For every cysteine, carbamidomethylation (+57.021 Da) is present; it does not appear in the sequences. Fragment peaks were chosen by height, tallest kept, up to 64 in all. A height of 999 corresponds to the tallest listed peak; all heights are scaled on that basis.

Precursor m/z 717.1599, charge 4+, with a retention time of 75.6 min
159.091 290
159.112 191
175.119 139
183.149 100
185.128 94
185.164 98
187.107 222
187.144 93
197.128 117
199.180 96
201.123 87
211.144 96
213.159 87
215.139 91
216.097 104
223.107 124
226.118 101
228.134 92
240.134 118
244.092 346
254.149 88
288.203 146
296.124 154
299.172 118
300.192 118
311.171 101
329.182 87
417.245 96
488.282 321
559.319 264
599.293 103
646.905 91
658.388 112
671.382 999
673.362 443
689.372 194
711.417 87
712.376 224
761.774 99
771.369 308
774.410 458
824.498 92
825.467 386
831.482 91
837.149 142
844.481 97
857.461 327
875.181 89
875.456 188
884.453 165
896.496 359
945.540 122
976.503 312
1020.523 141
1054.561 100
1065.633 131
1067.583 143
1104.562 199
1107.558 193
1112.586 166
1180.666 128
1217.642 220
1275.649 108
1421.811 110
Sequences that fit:
1. GDALNLVRVELLQKVIQTTTNAAELR (secure)
Mods: none | Elemental formula: C124H217N37O40 | Theoretical neutral mass: 2864.6084 Da | Share of listed intensity explained: 34% | Backbone bonds with an ion: 16 of 25 | Protein's organism: Drosophila melanogaster | Residues the ladder does not order: G1-A3, N5-E10, L12-Q13, K14-V15
Labelled peaks: 175.119 -> y1; 216.097 -> a3; 244.092 -> b3; 288.203 -> y2; 299.172 -> int(ALN); 417.245 -> y3; 488.282 -> y4; 559.319 -> y5; 673.362 -> y6; 774.410 -> y7; 837.149 -> y22^3+; 875.456 -> y8; 976.503 -> y9; 1067.583 -> b10; 1104.562 -> y10; 1180.666 -> b11; 1217.642 -> y11; 1421.811 -> b13

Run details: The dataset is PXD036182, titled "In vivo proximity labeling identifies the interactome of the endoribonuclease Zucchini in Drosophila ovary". This sample is of Drosophila melanogaster origin. Digestion protease: trypsin. Tandem mass spectra were obtained on Orbitrap Eclipse by means of HCD fragmentation.